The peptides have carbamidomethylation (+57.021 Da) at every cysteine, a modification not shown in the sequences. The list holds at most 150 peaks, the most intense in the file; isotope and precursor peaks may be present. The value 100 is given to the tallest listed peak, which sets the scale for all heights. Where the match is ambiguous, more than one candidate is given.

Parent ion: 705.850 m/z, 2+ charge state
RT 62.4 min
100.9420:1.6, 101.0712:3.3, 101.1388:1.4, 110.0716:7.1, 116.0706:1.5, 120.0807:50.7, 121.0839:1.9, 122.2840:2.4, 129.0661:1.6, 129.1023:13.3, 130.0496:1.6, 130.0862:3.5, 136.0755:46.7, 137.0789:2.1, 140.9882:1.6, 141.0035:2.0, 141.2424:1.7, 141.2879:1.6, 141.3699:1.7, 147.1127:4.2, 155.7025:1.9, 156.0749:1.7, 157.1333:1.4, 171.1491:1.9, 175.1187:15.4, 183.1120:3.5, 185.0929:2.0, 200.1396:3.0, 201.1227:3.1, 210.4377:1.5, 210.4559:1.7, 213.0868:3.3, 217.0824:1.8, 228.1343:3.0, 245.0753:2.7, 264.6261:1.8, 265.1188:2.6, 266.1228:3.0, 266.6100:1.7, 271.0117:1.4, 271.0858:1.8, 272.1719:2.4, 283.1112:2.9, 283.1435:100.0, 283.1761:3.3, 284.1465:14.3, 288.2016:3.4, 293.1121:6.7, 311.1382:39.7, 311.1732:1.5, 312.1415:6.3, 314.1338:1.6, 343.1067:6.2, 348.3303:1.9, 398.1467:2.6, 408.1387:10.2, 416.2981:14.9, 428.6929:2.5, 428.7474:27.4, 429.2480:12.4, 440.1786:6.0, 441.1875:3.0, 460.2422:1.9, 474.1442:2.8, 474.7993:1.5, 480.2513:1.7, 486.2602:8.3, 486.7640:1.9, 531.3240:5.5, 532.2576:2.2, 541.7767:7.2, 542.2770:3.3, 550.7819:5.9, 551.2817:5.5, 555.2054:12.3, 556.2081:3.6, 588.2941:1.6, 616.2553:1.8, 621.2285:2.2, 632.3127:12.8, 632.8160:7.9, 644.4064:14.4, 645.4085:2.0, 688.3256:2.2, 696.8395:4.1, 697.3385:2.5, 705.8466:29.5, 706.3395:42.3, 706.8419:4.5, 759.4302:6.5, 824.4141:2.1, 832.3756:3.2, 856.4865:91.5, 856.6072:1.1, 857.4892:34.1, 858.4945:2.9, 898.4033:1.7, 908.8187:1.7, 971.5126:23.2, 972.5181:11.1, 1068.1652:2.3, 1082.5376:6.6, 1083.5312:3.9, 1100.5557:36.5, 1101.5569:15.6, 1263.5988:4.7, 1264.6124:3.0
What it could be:
* FYEDPDLDKIR (confidence 99%)
Chemical formula: C64H95N15O21
Share of listed intensity explained: 78%
Bonds covered: 10 of 10
Neutral mass: 1409.685 Da
Annotation: 175.1187 [y(1)]; 288.2016 [y(2)]; 416.2981 [y(3)]; 531.3240 [y(4)]; 644.4064 [y(5)]; 759.4302 [y(6)]; 856.4865 [y(7)]; 428.7474 [y(7)^2]; 971.5126 [y(8)]; 486.2602 [y(8)^2]; 1100.5557 [y(9)]; 550.7819 [y(9)^2]; 632.3127 [y(10)^2]; 311.1382 [b(2)]; 440.1786 [b(3)]; 555.2054 [b(4)]; 1082.5376 [y(9)-18]; 541.7767 [y(9)-18^2]; 283.1435 [a(2)]; 696.8395 [p-18^2]; 705.8466 [p^2]; 185.0929 [DP-28 internal]; 213.0868 [DP internal]; 217.0824 [ED-28 internal]; 245.0753 [ED internal]; 265.1188 [YE-28 internal]; 293.1121 [YE internal]; 408.1387 [YED internal]; 120.0807 [imm(F)]; 136.0755 [imm(Y)]; 121.0839 [imm(F)+i]; 137.0789 [imm(Y)+i]; 284.1465 [a(2)+i]; 312.1415 [b(2)+i]; 429.2480 [y(7)^2+i]; 486.7640 [y(8)^2+i]; 542.2770 [y(9)-18^2+i]; 551.2817 [y(9)^2+i]; 556.2081 [b(4)+i]; 632.8160 [y(10)^2+i]; 645.4085 [y(5)+i]; 697.3385 [p-18^2+i]; 857.4892 [y(7)+i]; 858.4945 [y(7)+2i]; 972.5181 [y(8)+i]; 1101.5569 [y(9)+i]

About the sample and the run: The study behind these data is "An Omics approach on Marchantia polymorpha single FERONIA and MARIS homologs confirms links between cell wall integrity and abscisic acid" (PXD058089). Sample species: Marchantia polymorpha. Digestion of the proteins employed trypsin. Acquired on Q Exactive Plus with HCD.